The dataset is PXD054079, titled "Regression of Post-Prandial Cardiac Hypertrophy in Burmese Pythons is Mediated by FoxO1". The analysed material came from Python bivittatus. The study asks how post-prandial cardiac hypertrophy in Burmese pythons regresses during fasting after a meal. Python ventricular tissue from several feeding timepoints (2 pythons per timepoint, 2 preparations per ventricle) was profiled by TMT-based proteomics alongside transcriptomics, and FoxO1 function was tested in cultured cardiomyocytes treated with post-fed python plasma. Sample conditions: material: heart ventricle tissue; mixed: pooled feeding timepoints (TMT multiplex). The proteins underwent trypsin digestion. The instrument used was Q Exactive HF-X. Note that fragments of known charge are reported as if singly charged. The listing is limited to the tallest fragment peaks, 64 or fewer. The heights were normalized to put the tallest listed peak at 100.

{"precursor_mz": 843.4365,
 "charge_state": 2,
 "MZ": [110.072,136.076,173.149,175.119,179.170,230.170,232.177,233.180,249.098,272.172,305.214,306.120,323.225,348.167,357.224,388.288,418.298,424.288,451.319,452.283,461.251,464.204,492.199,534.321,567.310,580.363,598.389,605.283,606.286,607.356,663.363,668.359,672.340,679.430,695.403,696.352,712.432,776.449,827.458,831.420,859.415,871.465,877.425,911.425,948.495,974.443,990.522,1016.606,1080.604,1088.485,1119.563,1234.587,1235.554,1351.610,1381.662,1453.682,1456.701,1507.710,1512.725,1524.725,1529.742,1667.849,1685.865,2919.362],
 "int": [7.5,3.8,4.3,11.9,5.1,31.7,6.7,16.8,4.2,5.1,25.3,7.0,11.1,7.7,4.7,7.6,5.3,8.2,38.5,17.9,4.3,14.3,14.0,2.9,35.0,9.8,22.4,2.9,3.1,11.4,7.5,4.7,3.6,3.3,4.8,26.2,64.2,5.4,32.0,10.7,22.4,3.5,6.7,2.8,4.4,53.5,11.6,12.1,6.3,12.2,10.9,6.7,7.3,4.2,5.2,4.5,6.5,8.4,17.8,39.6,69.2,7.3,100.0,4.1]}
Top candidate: [+304.2071]-FDEYN[+0.9840]NFK[+304.2071]
Match probability: 99%
Molecular formula: C66[13C]14H114N12[15N]4O23 | Theoretical neutral mass: 1684.8594 Da | Mass error: -0.6 ppm | Intensity explained: 55% | Bonds covered: 7 of 7 | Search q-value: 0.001 | Protein: Basement membrane-specific heparan sulfate proteoglycan core protein (HSPG2, A0A9F5JAX4) | Location: 622-629 | Measured neutral mass: 1684.858 Da
Annotated peaks: 451.319 y1, 598.389 y2, 712.432 y3, 827.458 y4, 990.522 y5, 1119.563 y6, 1234.587 y7, 452.283 b1, 567.310 b2, 696.352 b3, 859.415 b4, 974.443 b5, 1088.485 b6, 1235.554 b7, 695.403 y3-NH3, 424.288 a1, 668.359 a3, 831.420 a4, 1685.865 prec, 136.076 Imm-Y, 305.214 tag ion